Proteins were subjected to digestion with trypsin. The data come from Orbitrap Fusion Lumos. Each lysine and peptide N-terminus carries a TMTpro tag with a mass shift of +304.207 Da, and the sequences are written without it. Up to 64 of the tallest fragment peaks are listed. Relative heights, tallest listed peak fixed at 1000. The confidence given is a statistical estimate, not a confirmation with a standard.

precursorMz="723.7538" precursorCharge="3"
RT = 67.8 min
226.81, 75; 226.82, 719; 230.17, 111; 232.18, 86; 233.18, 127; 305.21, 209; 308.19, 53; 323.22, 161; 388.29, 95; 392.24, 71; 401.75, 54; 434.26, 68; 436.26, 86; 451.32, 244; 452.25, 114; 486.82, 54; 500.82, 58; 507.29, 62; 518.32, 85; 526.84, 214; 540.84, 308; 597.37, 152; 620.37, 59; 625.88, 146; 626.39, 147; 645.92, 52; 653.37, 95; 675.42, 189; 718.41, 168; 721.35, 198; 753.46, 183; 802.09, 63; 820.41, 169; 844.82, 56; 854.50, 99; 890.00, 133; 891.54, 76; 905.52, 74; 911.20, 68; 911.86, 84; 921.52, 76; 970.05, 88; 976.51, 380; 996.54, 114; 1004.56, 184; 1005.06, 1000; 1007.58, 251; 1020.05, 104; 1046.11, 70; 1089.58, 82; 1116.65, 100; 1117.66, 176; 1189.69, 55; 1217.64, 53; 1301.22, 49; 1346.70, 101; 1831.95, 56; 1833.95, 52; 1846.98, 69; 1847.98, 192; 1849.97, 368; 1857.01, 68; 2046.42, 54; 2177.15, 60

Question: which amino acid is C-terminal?
That is arginine (R).

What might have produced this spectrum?
SKQQIGVVGMAVMGR
Confidence in the match: confident
Not ruled out: none

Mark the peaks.
721.35 y_7; 820.41 y_8; 976.51 y_10; 1089.58 y_11; 1217.64 y_12; 392.24 b_1; 540.84 b_4 2+; 597.37 b_5 2+; 625.88 b_6 2+; 675.42 b_7 2+; 753.46 b_9 2+; 854.50 b_11 2+; 305.21 intact tag; 626.39 b_6 2+ isotope

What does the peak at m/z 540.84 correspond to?
m/z 540.84 is b_4 2+: the first 4 residues (SKQQ), charge 2+.

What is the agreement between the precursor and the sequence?
Error -1.1 ppm vs. calculated m/z 723.7546.

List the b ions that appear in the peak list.
b1, b4, b5, b6, b7, b9 and b11.

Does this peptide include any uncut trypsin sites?
The number of missed sites is 1: after K2.